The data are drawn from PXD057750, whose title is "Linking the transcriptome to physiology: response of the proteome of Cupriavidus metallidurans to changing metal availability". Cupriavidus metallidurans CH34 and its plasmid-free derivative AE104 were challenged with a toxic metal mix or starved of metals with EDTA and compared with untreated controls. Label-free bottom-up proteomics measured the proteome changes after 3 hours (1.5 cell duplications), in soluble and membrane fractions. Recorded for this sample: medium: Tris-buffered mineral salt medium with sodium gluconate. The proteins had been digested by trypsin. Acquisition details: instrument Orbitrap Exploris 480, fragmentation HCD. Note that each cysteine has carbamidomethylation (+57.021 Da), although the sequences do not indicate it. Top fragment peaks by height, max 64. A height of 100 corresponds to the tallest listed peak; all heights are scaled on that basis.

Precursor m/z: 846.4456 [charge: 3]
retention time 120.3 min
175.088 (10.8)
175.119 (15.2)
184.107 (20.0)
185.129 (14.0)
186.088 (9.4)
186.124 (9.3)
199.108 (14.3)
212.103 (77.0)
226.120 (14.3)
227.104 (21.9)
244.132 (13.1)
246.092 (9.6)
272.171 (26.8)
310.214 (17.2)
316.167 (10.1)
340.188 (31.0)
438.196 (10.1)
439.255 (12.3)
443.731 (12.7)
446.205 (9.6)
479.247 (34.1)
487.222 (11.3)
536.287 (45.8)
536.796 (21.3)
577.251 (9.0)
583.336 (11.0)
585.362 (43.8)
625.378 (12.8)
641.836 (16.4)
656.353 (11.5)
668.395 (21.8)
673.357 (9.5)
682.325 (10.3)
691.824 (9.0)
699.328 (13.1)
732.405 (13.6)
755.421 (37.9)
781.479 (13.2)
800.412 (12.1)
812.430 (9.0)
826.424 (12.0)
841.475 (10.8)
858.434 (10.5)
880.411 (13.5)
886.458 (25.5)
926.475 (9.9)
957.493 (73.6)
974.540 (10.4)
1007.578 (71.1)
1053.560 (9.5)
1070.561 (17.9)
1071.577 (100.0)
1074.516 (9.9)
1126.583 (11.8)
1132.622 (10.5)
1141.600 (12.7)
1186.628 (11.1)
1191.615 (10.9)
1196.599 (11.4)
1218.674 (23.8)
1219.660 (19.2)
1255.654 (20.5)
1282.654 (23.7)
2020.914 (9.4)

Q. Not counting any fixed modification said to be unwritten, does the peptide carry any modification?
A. Modified: yes (oxidation on M18).

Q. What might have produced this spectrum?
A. MADKPLVMALANPNPEIM[Oxidation]PELVK
How sure: 99%

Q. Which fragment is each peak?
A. 175.088 (a2), 184.107 (int. NP-CO), 185.129 (int. AL), 186.088 (int. AN), 199.108 (int. PE-CO), 212.103 (int. NP), 227.104 (int. PE), 310.214 (int. PLV), 316.167 (int. MAL), 340.188 (int. PEI), 438.196 (int. PNPE), 439.255 (int. PELV), 443.731 (b8++), 446.205 (b4), 479.247 (b9++), 487.222 (int. PEIM[Oxidation]), 536.287 (y9++), 585.362 (y5), 625.378 (int. PLVMAL), 641.836 (y11++), 656.353 (b6), 668.395 (y6-CH4SO), 732.405 (y6), 755.421 (b7), 781.479 (y7-CH4SO), 826.424 (y15++), 886.458 (b8), 957.493 (b9), 974.540 (y8), 1007.578 (y9-CH4SO), 1053.560 (b10-NH3), 1070.561 (b10), 1071.577 (y9), 1141.600 (b11), 1218.674 (y11-CH4SO), 1255.654 (b12), 1282.654 (y11)

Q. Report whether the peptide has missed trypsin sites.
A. Missed sites: 0.